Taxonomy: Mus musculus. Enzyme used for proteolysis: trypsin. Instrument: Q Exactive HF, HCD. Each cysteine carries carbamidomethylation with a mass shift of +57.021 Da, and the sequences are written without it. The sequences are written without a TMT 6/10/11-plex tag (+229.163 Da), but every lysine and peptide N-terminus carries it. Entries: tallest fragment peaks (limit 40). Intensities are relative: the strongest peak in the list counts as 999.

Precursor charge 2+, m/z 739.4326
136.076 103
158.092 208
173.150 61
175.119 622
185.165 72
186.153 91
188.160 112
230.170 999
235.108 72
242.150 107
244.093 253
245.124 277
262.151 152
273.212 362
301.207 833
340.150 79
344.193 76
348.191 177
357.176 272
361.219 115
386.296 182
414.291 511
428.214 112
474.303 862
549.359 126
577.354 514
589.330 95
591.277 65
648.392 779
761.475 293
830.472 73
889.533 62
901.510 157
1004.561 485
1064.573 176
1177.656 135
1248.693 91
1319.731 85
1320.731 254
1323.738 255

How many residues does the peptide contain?
Residues: 11.

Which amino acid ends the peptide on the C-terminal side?
Arginine, written R.

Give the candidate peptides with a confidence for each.
  ALYALQDIVSR [99%]

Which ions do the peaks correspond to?
imm(Y) (136.076); y(1)-NH3 (158.092); y(1) (175.119); whole tag (230.170); YA internal (235.108); LQ internal (242.150); QD internal (244.093); y(2)-NH3 (245.124); y(2) (262.151); a(1) (273.212); b(1) (301.207); y(3)-NH3 (344.193); LYA internal (348.191); LQD internal (357.176); y(3) (361.219); a(2) (386.296); b(2) (414.291); ALQD internal (428.214); y(4) (474.303); a(3) (549.359); b(3) (577.354); y(5) (589.330); b(4) (648.392); b(5) (761.475); y(7) (830.472); b(6) (889.533); y(8) (901.510); b(7) (1004.561); y(9) (1064.573); y(10) (1177.656)

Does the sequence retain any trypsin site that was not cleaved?
Zero.

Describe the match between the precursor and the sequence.
The deviation from the calculated m/z of 739.4324 is +0.2 ppm.

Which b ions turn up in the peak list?
b1, b2, b3, b4, b5, b6 and b7.